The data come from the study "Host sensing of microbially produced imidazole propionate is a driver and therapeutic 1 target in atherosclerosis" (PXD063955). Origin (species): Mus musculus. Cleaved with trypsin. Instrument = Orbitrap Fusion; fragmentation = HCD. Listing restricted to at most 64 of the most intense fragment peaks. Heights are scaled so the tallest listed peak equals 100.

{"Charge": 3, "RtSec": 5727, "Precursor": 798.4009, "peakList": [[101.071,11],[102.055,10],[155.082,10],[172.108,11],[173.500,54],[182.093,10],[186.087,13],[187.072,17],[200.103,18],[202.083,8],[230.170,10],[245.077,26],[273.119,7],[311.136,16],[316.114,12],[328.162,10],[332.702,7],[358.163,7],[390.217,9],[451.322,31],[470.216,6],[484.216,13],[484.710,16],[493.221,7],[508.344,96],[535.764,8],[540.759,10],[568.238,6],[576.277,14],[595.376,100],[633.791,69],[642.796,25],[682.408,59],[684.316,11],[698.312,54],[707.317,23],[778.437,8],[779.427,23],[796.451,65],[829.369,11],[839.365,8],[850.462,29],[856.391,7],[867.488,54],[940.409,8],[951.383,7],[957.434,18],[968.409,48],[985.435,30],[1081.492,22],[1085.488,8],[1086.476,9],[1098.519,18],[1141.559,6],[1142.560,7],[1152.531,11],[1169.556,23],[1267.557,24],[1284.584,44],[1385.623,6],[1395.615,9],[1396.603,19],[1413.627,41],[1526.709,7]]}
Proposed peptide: QAQQERDELADEIANSSGK[+304.2071] - 0.99
Modifications: a TMTpro tag on K19 | Error: +0.7 ppm | Intensity explained: 88% | Bonds covered: 14 of 18 | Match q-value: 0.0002 | Species: Mus musculus | Observed mass: 2392.181 Da | Order not fixed by the main ion series: Q1-A2, Q4-D7
Explained peaks: 101.07 [a1], 102.06 [Imm-E], 172.11 [a2], 182.09 [b2-H2O], 186.09 [int. AN], 187.07 [int. AD], 200.10 [b2], 202.08 [int. NS], 245.08 [int. DE], 273.12 [int. ANS], 311.14 [b3-NH3], 316.11 [int. ADE], 328.16 [b3], 332.70 [y4-H2O²⁺], 358.16 [int. DEL], 390.22 [y5-NH3²⁺], 451.32 [y1], 484.22 [b8-H2O²⁺], 484.71 [b8-NH3²⁺], 493.22 [b8²⁺], 508.34 [y2], 540.76 [b9-H2O²⁺], 568.24 [b5-NH3], 576.28 [b10-H2O²⁺], 595.38 [y3], 633.79 [b11-H2O²⁺], 642.80 [b11²⁺], 682.41 [y4], 698.31 [b12-H2O²⁺], 707.32 [b12²⁺], 778.44 [y5-H2O], 779.43 [y5-NH3], 796.45 [y5], 839.37 [b7-NH3], 850.46 [y6-NH3], 856.39 [b7], 867.49 [y6], 968.41 [b8-NH3], 985.44 [b8], 1081.49 [b9-NH3], 1098.52 [b9], 1141.56 [a10], 1142.56 [a10 isotope], 1152.53 [b10-NH3], 1169.56 [b10], 1267.56 [b11-NH3], 1284.58 [b11], 1385.62 [a12], 1395.62 [b12-H2O], 1396.60 [b12-NH3], 1413.63 [b12], 1526.71 [b13]